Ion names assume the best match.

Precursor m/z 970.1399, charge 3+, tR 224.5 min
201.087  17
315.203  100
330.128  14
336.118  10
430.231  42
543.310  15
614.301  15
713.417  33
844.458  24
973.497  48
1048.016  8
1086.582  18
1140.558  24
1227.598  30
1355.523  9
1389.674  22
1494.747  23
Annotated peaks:
y10	1227.598
y21(2+)	1140.558
y13	1494.747
b2	201.087
y10(2+)	614.301
b3	330.128
y19(2+)	1048.016
Top hit: AEEWLNAALETADGPLPDVSESFYKR
Match probability: 60%
Neutral mass: 2907.398 Da

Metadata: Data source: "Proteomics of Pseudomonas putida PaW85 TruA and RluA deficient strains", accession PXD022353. Source organism: Pseudomonas putida KT2440. Digest: trypsin. Note that the instrument was LTQ Orbitrap XL.